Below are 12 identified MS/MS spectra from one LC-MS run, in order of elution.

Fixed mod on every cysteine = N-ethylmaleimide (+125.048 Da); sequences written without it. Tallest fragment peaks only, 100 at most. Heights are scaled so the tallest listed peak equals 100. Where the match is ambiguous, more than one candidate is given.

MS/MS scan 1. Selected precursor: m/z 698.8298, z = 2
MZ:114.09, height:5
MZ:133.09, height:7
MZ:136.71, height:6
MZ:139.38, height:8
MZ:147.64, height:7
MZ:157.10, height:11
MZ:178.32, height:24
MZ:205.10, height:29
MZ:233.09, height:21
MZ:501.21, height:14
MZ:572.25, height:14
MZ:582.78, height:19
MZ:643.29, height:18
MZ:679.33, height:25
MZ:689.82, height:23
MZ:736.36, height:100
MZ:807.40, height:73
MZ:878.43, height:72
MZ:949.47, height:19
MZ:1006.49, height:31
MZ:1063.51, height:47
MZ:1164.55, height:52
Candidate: TMTGGAAAGGSSTATR
Confidence in the match: 99%
Other contenders: none
Bond coverage: 8 of 15; Residues whose order the peaks leave open: T1-M2, G10-R16
Annotation:
- 205.10: a2
- 233.09: b2
- 501.21: b6-H2O
- 572.25: b7-H2O
- 582.78: y14++
- 643.29: b8-H2O
- 679.33: y7
- 689.82: precursor-H2O++
- 736.36: y8
- 807.40: y9
- 878.43: y10
- 949.47: y11
- 1006.49: y12
- 1063.51: y13
- 1164.55: y14

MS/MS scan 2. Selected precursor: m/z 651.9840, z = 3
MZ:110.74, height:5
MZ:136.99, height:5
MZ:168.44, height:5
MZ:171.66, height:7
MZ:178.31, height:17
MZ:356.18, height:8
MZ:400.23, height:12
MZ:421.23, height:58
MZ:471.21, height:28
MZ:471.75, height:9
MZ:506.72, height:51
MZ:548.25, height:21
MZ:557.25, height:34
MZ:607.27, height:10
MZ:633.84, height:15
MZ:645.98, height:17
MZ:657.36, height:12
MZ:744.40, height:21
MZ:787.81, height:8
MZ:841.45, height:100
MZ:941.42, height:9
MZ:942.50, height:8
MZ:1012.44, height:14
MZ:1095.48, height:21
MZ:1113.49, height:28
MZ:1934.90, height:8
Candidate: HRATSASDDATPSSVAPQR
Confidence in the match: 90%
Other contenders: none
Bond coverage: 7 of 18; Protein match: Serine/threonine-protein phosphatase (FGENESH: predicted gene_16.25, A0A0K3CQ59); Organism: Rhodotorula toruloides; Residues whose order the peaks leave open: H1-S7, S14-A16, P17-R19
Annotation:
- 356.18: b7++
- 400.23: y3
- 421.23: y8++
- 471.21: b9++
- 471.75: y9++
- 506.72: b10++
- 548.25: b11-H2O++
- 557.25: b11++
- 645.98: precursor-H2O+++
- 657.36: y6
- 744.40: y7
- 841.45: y8
- 941.42: b9
- 942.50: y9
- 1012.44: b10
- 1095.48: b11-H2O
- 1113.49: b11

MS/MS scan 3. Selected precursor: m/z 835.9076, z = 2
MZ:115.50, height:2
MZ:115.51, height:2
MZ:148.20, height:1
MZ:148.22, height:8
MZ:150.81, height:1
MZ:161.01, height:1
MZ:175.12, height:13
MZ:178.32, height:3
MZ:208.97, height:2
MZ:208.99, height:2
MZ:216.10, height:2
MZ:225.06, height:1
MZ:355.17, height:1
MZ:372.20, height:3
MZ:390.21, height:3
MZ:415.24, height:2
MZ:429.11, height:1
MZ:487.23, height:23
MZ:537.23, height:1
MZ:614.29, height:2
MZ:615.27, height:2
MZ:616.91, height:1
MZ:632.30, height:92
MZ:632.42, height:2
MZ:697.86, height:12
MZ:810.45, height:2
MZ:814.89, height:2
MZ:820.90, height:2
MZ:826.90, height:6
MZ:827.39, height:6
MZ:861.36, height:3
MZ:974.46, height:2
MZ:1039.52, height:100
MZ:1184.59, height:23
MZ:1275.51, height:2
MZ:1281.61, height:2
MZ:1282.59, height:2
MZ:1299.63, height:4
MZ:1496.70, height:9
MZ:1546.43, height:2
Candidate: SQRDPLINDPSASDR
Confidence in the match: 99%
Other contenders: none
Bond coverage: 7 of 14; Residues whose order the peaks leave open: S1-Q2, P5-L6, N8-D9, P10-D14
Annotation:
- 175.12: y1
- 216.10: b2
- 355.17: b3-NH3
- 372.20: b3
- 487.23: b4
- 614.29: y6-H2O
- 615.27: y6-NH3
- 632.30: y6
- 810.45: b7
- 826.90: precursor-H2O++
- 827.39: precursor-NH3++
- 861.36: y8
- 974.46: y9
- 1039.52: b9
- 1184.59: y11
- 1281.61: y12-H2O
- 1282.59: y12-NH3
- 1299.63: y12
- 1496.70: b14

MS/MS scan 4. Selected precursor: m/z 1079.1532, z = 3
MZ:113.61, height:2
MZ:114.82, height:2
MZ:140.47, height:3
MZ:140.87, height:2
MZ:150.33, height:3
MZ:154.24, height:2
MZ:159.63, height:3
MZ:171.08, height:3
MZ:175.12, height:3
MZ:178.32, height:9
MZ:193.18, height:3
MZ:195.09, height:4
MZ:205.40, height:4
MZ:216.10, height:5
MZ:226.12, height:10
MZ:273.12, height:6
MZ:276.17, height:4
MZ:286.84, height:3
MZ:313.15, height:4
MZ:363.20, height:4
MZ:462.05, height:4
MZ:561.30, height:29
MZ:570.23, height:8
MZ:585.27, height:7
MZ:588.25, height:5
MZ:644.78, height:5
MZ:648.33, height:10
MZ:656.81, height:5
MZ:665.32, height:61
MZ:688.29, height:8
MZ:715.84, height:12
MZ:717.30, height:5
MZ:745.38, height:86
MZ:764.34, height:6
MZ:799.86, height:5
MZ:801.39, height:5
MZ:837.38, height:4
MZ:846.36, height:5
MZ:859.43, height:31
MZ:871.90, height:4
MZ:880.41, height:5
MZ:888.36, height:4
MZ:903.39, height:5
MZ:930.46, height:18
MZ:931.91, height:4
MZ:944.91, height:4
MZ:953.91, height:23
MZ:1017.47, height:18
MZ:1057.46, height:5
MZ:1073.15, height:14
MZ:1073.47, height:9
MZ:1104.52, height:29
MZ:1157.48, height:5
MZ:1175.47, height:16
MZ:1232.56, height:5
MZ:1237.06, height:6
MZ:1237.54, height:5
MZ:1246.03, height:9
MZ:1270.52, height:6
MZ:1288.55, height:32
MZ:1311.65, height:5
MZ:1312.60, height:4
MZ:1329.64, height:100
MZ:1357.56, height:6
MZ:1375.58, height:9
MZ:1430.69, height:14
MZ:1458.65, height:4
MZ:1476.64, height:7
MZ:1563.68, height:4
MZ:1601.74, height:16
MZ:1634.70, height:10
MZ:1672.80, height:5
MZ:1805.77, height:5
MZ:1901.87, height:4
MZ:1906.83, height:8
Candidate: GHGSGSSFGNESALSTSAGNTPQSSANPSPTSTR
Confidence in the match: 99%
Other contenders: none
Bond coverage: 22 of 33; Residues whose order the peaks leave open: G1-H2, G3-S7, G9-N10, E11-A13, P22-Q23, P30-T31
Annotation:
- 175.12: y1
- 195.09: b2
- 216.10: int. NT
- 226.12: int. PQ
- 273.12: int. GNT
- 276.17: y2
- 313.15: int. NTP
- 363.20: y3
- 561.30: y5
- 570.23: b7
- 585.27: int. PQSSAN
- 588.25: b13++
- 644.78: b14++
- 648.33: y6
- 656.81: y13-NH3++
- 665.32: y13++
- 688.29: b15++
- 715.84: y14++
- 717.30: b8
- 745.38: y7
- 801.39: y16++
- 846.36: b19++
- 859.43: y8
- 871.90: y18-NH3++
- 880.41: y18++
- 888.36: b10
- 903.39: b20++
- 930.46: y9
- 944.91: b21-H2O++
- 953.91: b21++
- 1057.46: b23-H2O++
- 1073.15: precursor-H2O+++
- 1073.47: precursor-NH3+++
- 1104.52: y11
- 1175.47: b13
- 1246.03: b27++
- 1288.55: b14
- 1312.60: y13-NH3
- 1329.64: y13
- 1357.56: b15-H2O
- 1375.58: b15
- 1430.69: y14
- 1476.64: b16
- 1563.68: b17
- 1601.74: y16
- 1634.70: b18
- 1672.80: y17
- 1805.77: b20
- 1906.83: b21

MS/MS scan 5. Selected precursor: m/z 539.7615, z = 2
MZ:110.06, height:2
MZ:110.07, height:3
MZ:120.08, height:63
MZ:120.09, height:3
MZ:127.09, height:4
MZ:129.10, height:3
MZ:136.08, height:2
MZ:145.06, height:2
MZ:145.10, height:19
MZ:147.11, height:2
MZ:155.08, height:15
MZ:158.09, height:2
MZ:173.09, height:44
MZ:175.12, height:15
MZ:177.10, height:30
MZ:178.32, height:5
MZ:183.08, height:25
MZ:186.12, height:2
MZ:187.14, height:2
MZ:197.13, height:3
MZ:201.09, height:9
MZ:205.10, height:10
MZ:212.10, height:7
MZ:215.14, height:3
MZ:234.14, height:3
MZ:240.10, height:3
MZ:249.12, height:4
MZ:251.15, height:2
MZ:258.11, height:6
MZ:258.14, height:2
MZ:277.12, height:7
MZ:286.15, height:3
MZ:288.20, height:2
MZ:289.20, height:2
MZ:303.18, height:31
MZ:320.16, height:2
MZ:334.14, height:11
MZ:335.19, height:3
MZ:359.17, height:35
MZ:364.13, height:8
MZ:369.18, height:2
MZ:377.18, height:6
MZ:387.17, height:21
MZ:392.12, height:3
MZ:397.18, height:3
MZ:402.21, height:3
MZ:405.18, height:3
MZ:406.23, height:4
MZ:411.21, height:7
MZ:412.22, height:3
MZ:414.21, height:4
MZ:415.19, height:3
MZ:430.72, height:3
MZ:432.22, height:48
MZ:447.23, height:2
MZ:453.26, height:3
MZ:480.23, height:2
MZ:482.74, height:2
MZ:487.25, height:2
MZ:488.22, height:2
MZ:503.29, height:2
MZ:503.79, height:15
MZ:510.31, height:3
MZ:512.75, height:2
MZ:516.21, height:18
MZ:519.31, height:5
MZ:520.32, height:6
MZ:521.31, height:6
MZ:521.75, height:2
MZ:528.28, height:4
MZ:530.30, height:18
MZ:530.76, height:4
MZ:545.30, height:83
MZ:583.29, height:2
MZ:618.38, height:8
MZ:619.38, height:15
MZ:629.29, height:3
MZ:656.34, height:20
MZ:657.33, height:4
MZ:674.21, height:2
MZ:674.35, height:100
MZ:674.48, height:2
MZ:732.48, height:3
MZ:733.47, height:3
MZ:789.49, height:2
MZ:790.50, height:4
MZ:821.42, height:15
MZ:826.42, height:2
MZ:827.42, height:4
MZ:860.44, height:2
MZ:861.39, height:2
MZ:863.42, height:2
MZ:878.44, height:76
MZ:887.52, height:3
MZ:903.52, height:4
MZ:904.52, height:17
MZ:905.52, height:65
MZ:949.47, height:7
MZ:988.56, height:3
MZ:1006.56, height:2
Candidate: EAGFELEQR
Confidence in the match: 99%
Other contenders: none
Bond coverage: 8 of 8; Protein match: RNA methyltransferase (FGENESH: predicted gene_5.135, A0A0K3CAE9); Organism: Rhodotorula toruloides; Residues whose order the peaks leave open: none
Annotation:
- 120.08: Imm-F
- 158.09: y1-NH3
- 173.09: a2
- 175.12: y1
- 177.10: int. GF-CO
- 183.08: b2-H2O
- 201.09: b2
- 205.10: int. GF
- 240.10: b3-H2O
- 249.12: int. FE-CO
- 258.11: b3
- 277.12: int. FE
- 286.15: y2-NH3
- 303.18: y2
- 334.14: int. GFE
- 377.18: a4
- 387.17: b4-H2O
- 402.21: y6-H2O++
- 405.18: b4
- 411.21: y6++
- 414.21: y3-H2O
- 415.19: y3-NH3
- 430.72: y7-H2O++
- 432.22: y3
- 447.23: int. GFEL
- 516.21: b5-H2O
- 528.28: y4-NH3
- 530.76: precursor-H2O++
- 545.30: y4
- 629.29: b6-H2O
- 656.34: y5-H2O
- 657.33: y5-NH3
- 674.35: y5
- 821.42: y6
- 878.44: y7
- 949.47: y8

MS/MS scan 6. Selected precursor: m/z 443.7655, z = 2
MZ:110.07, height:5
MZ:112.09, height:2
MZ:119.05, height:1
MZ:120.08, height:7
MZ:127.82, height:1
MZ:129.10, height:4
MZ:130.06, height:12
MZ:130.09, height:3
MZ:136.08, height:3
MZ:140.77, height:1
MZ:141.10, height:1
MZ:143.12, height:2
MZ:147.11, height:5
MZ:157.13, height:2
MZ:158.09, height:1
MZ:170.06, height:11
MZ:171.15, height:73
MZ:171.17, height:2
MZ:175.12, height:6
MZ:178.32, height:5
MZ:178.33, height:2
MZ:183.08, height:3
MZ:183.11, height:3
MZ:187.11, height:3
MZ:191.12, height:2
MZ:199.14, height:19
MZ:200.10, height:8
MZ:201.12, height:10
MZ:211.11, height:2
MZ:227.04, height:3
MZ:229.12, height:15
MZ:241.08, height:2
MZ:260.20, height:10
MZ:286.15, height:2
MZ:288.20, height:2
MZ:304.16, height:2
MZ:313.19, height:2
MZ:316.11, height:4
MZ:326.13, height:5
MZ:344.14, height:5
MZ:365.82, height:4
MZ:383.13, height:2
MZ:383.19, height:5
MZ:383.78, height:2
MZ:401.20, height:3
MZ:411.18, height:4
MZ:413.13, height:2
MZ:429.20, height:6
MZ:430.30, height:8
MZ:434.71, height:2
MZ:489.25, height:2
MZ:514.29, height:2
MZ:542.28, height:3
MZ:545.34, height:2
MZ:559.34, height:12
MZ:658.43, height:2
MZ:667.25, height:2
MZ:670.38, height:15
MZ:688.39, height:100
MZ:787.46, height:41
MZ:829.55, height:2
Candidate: VVEEGLLK
Confidence in the match: 99%
Other contenders: none
Bond coverage: 6 of 7; Residues whose order the peaks leave open: G5-L6
Annotation:
- 129.10: y1-H2O
- 130.09: y1-NH3
- 147.11: y1
- 171.15: a2
- 199.14: b2
- 201.12: int. VE-CO
- 211.11: int. VE-H2O
- 229.12: int. VE
- 260.20: y2
- 316.11: int. EEG
- 429.20: int. EEGL
- 430.30: y4
- 559.34: y5
- 670.38: y6-H2O
- 688.39: y6
- 787.46: y7

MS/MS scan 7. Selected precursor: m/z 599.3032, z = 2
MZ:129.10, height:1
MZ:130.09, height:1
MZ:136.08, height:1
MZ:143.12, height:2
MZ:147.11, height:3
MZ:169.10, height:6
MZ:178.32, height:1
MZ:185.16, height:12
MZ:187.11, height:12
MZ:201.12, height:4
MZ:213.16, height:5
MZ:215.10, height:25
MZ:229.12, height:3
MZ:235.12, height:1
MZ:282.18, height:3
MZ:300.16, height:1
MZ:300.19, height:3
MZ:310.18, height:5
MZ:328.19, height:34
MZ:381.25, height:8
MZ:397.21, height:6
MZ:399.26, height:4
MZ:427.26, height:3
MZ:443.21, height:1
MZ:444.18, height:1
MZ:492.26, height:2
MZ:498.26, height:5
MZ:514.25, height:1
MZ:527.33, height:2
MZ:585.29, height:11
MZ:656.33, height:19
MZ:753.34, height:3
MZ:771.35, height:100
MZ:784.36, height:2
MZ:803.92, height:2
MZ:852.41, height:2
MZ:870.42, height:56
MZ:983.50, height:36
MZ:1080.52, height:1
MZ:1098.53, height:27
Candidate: VDLVDASTSYK
Confidence in the match: 99%
Other contenders: none
Bond coverage: 10 of 10; Residues whose order the peaks leave open: none
Annotation:
- 129.10: y1-H2O
- 130.09: y1-NH3
- 136.08: Imm-Y
- 147.11: y1
- 185.16: int. LV-CO
- 187.11: a2
- 201.12: int. DL-CO
- 213.16: int. LV
- 215.10: b2
- 229.12: int. DL
- 300.19: a3
- 310.18: y2
- 328.19: b3
- 397.21: y3
- 399.26: a4
- 427.26: b4
- 443.21: int. DLVD
- 492.26: y9++
- 498.26: y4
- 585.29: y5
- 656.33: y6
- 753.34: y7-H2O
- 771.35: y7
- 852.41: y8-H2O
- 870.42: y8
- 983.50: y9
- 1080.52: y10-H2O
- 1098.53: y10

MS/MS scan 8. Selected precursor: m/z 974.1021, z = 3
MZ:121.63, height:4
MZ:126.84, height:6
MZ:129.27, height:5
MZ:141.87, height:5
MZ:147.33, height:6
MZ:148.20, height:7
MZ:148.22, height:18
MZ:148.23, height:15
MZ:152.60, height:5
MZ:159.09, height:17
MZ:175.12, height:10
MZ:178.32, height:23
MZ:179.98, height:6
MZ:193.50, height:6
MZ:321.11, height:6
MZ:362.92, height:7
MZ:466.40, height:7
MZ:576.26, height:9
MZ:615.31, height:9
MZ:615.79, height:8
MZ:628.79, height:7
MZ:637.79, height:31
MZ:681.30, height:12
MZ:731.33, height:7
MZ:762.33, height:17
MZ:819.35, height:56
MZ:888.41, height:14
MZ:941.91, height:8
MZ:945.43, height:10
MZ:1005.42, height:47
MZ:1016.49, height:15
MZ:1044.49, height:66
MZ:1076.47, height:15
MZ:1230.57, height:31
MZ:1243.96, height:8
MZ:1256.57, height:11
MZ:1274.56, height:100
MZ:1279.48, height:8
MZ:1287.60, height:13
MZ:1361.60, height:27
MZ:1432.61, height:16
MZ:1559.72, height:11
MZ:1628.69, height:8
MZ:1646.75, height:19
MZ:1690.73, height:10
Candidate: ERETVGSEGVWGGGSASPTAWGGENEGEK
Confidence in the match: 99%
Other contenders: none
Bond coverage: 14 of 28; Protein match: BY PROTMAP: gi|472587996|gb|EMS25492.1| SH3 domain protein [Rhodosporidium toruloides NP11] gi|647401501|emb|CDR47791.1| RHTO0S15e01904g1_1 [Rhodosporidium toruloides] (FGENESH: predicted gene_7.454, A0A0K3CGZ4); Organism: Rhodotorula toruloides; Residues whose order the peaks leave open: E1-V5, G6-E8, G13-S15, P18-T19, G23-E24, N25-K29
Annotation:
- 159.09: Imm-W
- 576.26: y5
- 615.31: b5
- 615.79: b11++
- 637.79: y12++
- 681.30: y13++
- 762.33: y7
- 819.35: y8
- 888.41: b8
- 945.43: b9
- 1005.42: y9
- 1044.49: b10
- 1076.47: y10
- 1230.57: b11
- 1256.57: y12-H2O
- 1274.56: y12
- 1287.60: b12
- 1361.60: y13
- 1432.61: y14
- 1559.72: b16
- 1646.75: b17
- 1690.73: y18

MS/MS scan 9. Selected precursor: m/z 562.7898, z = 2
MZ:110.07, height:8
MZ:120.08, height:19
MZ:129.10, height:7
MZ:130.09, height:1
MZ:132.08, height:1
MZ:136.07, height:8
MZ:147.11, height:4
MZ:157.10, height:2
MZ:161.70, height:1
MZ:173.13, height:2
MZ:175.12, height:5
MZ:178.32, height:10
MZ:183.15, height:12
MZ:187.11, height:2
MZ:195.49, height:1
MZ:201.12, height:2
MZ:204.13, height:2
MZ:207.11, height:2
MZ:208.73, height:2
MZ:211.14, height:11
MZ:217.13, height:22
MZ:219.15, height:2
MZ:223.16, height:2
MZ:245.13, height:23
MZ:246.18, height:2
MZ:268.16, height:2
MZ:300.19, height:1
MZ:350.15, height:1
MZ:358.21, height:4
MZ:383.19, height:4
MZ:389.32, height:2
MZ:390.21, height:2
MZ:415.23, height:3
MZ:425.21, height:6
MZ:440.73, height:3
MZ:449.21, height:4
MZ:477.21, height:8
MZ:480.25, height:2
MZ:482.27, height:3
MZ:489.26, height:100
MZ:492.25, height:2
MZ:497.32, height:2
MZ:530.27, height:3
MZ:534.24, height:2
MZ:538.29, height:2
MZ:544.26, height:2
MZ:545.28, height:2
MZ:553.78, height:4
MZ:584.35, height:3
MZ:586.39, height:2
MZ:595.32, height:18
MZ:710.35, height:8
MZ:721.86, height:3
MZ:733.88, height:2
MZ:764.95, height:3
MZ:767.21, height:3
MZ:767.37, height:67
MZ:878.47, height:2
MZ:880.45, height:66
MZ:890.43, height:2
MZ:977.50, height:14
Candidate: FPLGDGISYR
Confidence in the match: 99%
Other contenders: none
Bond coverage: 8 of 9; Residues whose order the peaks leave open: S8-Y9
Annotation:
- 120.08: Imm-F
- 136.07: Imm-Y
- 173.13: int. IS-CO
- 175.12: y1
- 183.15: int. PL-CO
- 201.12: int. IS
- 211.14: int. PL
- 217.13: a2
- 245.13: b2
- 268.16: int. PLG
- 358.21: b3
- 383.19: int. PLGD
- 415.23: b4
- 425.21: y3
- 440.73: y8++
- 480.25: y9-H2O++
- 489.26: y9++
- 538.29: y4
- 553.78: precursor-H2O++
- 595.32: y5
- 710.35: y6
- 767.37: y7
- 880.45: y8
- 977.50: y9

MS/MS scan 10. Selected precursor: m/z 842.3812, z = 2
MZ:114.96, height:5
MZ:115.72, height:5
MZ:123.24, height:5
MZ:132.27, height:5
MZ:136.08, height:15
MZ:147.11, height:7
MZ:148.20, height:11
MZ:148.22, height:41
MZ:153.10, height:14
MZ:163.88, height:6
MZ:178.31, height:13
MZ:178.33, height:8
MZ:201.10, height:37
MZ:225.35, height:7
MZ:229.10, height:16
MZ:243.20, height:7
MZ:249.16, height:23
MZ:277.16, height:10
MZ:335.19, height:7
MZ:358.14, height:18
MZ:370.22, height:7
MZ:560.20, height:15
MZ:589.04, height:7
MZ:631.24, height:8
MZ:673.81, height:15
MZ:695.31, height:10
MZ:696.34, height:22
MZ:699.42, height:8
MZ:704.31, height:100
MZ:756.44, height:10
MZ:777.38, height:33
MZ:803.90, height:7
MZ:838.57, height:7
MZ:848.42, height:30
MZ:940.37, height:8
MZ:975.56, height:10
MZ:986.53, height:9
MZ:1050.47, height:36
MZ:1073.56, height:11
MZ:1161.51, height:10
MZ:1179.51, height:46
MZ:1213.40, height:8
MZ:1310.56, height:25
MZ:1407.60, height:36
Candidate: YLPMESDAPFEQEK
Confidence in the match: 99%
Other contenders: none
Bond coverage: 7 of 13; Residues whose order the peaks leave open: Y1-L2, S6-D7, P9-E13
Annotation:
- 136.08: Imm-Y
- 147.11: y1
- 201.10: int. PM-CO
- 229.10: int. PM
- 249.16: a2
- 277.16: b2
- 358.14: int. PME
- 560.20: int. PMESD
- 695.31: y12-H2O++
- 704.31: y12++
- 777.38: y6
- 848.42: y7
- 1050.47: y9
- 1161.51: y10-H2O
- 1179.51: y10
- 1310.56: y11
- 1407.60: y12

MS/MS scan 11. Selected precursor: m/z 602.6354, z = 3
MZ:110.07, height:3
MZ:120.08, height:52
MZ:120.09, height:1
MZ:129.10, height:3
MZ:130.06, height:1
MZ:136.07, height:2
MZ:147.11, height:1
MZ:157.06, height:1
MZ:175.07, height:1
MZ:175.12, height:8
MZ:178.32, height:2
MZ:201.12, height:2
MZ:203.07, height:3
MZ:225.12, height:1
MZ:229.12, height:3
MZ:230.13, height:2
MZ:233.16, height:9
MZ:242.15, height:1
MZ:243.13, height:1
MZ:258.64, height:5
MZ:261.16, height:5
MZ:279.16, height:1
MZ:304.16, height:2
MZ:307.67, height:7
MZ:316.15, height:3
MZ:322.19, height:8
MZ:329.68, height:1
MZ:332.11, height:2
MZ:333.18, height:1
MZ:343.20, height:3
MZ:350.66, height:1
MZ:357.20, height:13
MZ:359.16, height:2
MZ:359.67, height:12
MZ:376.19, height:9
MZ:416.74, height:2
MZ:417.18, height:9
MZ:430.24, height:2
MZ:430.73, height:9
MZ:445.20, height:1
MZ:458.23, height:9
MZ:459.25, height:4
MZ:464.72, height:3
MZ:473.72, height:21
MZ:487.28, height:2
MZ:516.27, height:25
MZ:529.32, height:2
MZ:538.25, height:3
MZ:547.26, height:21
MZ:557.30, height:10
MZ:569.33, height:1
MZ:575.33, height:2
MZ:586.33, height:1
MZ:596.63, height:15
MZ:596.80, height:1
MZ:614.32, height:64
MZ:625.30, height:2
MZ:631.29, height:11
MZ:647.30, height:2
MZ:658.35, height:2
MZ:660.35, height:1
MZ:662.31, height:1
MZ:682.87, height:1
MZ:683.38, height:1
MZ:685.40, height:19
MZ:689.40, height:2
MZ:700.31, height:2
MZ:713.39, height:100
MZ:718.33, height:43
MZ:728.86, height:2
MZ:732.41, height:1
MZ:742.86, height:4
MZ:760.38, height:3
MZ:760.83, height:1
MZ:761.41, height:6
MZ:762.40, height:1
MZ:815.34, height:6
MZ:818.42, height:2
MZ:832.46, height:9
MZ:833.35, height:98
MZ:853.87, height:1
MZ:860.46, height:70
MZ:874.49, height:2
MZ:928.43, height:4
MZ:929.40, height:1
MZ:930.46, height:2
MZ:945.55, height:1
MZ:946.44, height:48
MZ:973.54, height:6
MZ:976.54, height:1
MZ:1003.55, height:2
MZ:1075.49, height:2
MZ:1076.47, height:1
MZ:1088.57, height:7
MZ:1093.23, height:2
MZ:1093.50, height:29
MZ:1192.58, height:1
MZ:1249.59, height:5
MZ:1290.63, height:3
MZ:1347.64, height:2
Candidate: RDSVVGVFLDSDGHFR
Confidence in the match: 99%
Other contenders: none
Bond coverage: 13 of 15; Residues whose order the peaks leave open: R1-S3
Annotation:
- 110.07: Imm-H
- 120.08: Imm-F
- 175.07: int. DS-CO
- 175.12: y1
- 201.12: int. LD-CO
- 203.07: int. DS
- 229.12: int. LD
- 230.13: y3++
- 233.16: int. FL-CO
- 258.64: y4++
- 261.16: int. FL
- 279.16: b5++
- 304.16: int. GVF
- 307.67: b6++
- 316.15: y5++
- 322.19: y2
- 350.66: y6-H2O++
- 357.20: b7++
- 359.16: b3
- 359.67: y6++
- 376.19: int. FLD
- 417.18: y7++
- 430.24: a4
- 430.73: b8++
- 458.23: b4
- 459.25: y3
- 464.72: y8-H2O++
- 473.72: y8++
- 487.28: b9++
- 516.27: y4
- 538.25: y9-H2O++
- 547.26: y9++
- 557.30: b5
- 586.33: a6
- 596.63: precursor-H2O+++
- 614.32: b6
- 625.30: y11++
- 631.29: y5
- 685.40: a7
- 700.31: y6-H2O
- 713.39: b7
- 718.33: y6
- 742.86: b14++
- 815.34: y7-H2O
- 832.46: a8
- 833.35: y7
- 860.46: b8
- 928.43: y8-H2O
- 929.40: y8-NH3
- 945.55: a9
- 946.44: y8
- 973.54: b9
- 1075.49: y9-H2O
- 1076.47: y9-NH3
- 1088.57: b10
- 1093.50: y9
- 1192.58: y10
- 1249.59: y11
- 1290.63: b12
- 1347.64: b13

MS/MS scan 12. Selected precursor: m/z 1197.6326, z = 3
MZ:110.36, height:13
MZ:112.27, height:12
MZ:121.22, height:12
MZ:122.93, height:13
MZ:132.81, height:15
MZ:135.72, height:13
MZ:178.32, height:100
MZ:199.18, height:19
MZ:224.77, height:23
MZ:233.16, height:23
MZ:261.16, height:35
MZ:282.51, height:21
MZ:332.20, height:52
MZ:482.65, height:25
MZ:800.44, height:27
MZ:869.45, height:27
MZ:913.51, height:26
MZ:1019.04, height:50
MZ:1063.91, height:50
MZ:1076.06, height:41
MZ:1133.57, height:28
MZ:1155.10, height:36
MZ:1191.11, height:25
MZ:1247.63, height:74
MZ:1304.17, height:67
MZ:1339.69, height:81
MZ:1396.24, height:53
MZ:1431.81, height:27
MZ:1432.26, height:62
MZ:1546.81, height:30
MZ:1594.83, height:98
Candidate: LFAAPASAALAINASANPTTPTSSSRPAAPAPIATSAR
Confidence in the match: 90%
Other contenders: none
Bond coverage: 11 of 37; Protein match: BY PROTMAP: gi|472587351|gb|EMS24850.1| cytoplasmic dynein light intermediate chain 1 [Rhodosporidium toruloides NP11] gi|647401280|emb|CDR47408.1| RHTO0S14e03290g1_1 [Rhodosporidium toruloides] (FGENESH: predicted gene_2.636, A0A0K3CEI4); Organism: Rhodotorula toruloides; Residues whose order the peaks leave open: L1-F2, P5-A9, N13-A14, S15-A16, P18-T20, P21-R38
Annotation:
- 233.16: a2
- 261.16: b2
- 332.20: b3
- 800.44: b9
- 869.45: y18++
- 913.51: b10
- 1019.04: y21++
- 1076.06: y22++
- 1155.10: y24++
- 1247.63: y26++
- 1304.17: y27++
- 1339.69: y28++
- 1396.24: y29++
- 1594.83: y34++

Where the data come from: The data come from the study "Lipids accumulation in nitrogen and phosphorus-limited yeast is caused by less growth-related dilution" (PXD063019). The study's record names Yarrowia lipolytica and Rhodotorula toruloides. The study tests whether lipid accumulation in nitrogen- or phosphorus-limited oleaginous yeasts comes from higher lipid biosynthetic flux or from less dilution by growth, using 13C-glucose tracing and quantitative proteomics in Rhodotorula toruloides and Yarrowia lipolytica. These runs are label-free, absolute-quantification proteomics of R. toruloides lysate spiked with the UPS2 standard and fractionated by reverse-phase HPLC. Conditions of this sample: strain: IFO0880; material: cells; method: label-free data-dependent acquisition, Orbitrap Fusion Lumos. The protease here was trypsin. Note that fragmentation was by HCD.